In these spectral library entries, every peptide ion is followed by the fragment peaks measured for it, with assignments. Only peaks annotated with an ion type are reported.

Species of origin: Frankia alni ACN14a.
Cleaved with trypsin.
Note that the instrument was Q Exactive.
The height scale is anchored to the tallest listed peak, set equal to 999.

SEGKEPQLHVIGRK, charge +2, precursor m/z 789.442
129.103	330	y1-18
186.125	351	int GK
360.233	77	y3
402.195	87	b4
473.319	83	y4
513.233	56	b5-18
524.327	98	y9(2+)
531.239	451	b5
572.385	74	y5
681.404	250	y12(2+)
709.446	60	y6
780.432	169	parent-18(2+)
822.518	57	y7
1006.493	55	b9
1047.638	999	y9
1176.680	223	y10
Confidence: 0.99

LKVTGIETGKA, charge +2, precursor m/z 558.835
84.081	274	K-17 immonium
86.097	234	L/I immonium
186.124	331	int GK
201.122	74	y2-17
218.150	121	y2
225.160	82	b2-17
242.186	757	b2
258.146	41	y3-17
275.171	180	y3
287.171	156	int TGK
323.244	121	b3-18
341.255	390	b3
376.219	375	y4
401.202	91	int TGIE
416.216	56	int ETGK
442.302	41	b4
487.251	55	y5-18
493.785	41	y10-17(2+)
502.296	362	y10(2+)
505.262	171	y5
612.406	49	b6
618.346	63	y6
658.344	42	y7-17
675.368	283	y7
758.406	45	y8-18
776.416	725	y8
857.476	104	y9-18
875.483	999	y9
899.524	52	b9
1003.578	51	y10
Confidence: 0.99

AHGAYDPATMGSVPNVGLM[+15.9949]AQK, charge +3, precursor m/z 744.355
209.103	166	b2
212.103	197	int PN
233.096	56	int TM
311.171	95	int VPN
337.161	67	b4
346.209	57	y3
356.656	81	b7(2+)
433.693	139	b9-18(2+)
442.698	135	b9(2+)
487.261	291	y9(2+)
493.245	92	y4
499.212	92	b10-18(2+)
500.224	98	b5
536.726	59	b11(2+)
597.240	63	b6-18
599.354	85	y6-64
615.252	496	b6
663.349	204	y6
762.421	123	y7
783.342	304	b8
866.379	366	b9-18
876.463	99	y8
884.390	330	b9
909.516	588	y9-64
956.487	57	y9-17
973.514	999	y9
1015.431	78	b10
1141.474	333	b12-18
1216.636	59	y12
1240.547	76	b13-18
1258.552	65	b13
Confidence: 0.99